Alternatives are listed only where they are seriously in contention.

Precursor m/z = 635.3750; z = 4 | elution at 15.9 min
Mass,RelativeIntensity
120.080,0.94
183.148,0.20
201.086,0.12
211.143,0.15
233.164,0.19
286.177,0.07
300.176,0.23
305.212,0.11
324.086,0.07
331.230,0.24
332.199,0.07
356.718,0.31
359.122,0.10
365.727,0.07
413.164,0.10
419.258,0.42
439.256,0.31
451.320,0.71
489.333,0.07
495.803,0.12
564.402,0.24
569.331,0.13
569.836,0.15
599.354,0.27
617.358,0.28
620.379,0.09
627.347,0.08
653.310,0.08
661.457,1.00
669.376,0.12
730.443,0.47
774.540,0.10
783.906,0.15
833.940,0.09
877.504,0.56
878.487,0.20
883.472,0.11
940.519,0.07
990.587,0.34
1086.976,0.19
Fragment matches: y1 +K[TMTpro] = 451.320 | y2 +L = 564.402 | y3 +P = 661.457 | y3²⁺ = 331.230 | y4 +I = 774.540 | b1 +[TMTpro]-N = 419.258 | b3 +PT = 617.358 | b4 +L = 730.443 | b5 +F = 877.504 | b6 +I = 990.587 | b3-H2O = 599.354 | internal IP-CO = 183.148 | internal AE = 201.086 | internal IP = 211.143 | internal IFA = 332.199 | internal END = 359.122 | imm(F) = 120.080 | whole tag = 305.212
Best candidate: [TMTpro]-NPTLFIFAENDVVIPLK[TMTpro]
Assignment confidence: high
Formula: C108[13C]14H194N22[15N]4O31
Calculated mass: 2537.4754 Da
Precursor error: -1.8 ppm
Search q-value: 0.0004
From protein: Carboxymethylenebutenolidase homolog (CMBL, Q96DG6)
Position in protein: 169-185
Protein's organism: Homo sapiens
Precursor neutral mass: 2537.471 Da
Order taken from the database: P2-T3, F7-V13

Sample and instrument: Species: Homo sapiens. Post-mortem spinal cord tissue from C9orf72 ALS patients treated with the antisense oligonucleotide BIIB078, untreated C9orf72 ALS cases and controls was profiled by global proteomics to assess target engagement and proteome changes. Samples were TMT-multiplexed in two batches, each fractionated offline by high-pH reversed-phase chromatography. Experimental condition: run type: fraction series; material: spinal cord tissue; extract: high-pH reversed-phase peptide fraction; fraction: 23. Enzyme: trypsin. Fragmentation by HCD; spectra measured on Orbitrap Astral.